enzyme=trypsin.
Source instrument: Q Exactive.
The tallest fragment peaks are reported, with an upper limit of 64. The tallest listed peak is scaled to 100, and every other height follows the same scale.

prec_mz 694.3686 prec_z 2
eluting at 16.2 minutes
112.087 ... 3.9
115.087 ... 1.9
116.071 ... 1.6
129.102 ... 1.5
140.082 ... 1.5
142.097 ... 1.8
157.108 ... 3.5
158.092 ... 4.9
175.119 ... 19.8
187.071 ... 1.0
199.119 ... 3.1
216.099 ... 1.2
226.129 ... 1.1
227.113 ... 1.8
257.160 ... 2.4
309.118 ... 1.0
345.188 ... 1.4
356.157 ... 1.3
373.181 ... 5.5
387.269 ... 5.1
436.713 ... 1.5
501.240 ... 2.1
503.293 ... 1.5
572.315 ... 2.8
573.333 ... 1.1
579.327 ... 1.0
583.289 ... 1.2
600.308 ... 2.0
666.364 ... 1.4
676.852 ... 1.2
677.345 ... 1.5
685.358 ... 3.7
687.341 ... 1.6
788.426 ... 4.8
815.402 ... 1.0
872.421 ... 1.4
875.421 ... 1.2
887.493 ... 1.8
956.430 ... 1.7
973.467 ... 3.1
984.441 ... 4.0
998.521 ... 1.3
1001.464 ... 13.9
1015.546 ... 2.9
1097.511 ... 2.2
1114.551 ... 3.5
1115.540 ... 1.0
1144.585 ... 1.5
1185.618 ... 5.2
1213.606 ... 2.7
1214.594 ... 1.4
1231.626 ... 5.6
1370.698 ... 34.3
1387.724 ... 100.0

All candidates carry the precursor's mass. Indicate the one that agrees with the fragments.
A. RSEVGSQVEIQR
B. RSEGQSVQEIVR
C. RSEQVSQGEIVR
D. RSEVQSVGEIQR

C, peptide RSEQVSQGEIVR.

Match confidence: 99%
Annotated peaks:
* 175.119 = y1
* 387.269 = y3
* 573.333 = y5
* 788.426 = y7
* 887.493 = y8
* 1015.546 = y9
* 1144.585 = y10
* 1231.626 = y11
* 373.181 = b3
* 501.240 = b4
* 600.308 = b5
* 687.341 = b6
* 815.402 = b7
* 872.421 = b8
* 436.713 = b8^2
* 1001.464 = b9
* 1114.551 = b10
* 1213.606 = b11
* 157.108 = y1-18
* 158.092 = y1-17
* 257.160 = y2-17
* 998.521 = y9-17
* 1214.594 = y11-17
* 226.129 = b2-18
* 227.113 = b2-17
* 356.157 = b3-17
* 984.441 = b9-17
* 1097.511 = b10-17
* 345.188 = a3
* 572.315 = a5
* 973.467 = a9
* 1185.618 = a11
* 685.358 = p-18^2
* 1387.724 = p
* 112.087 = immonium R-17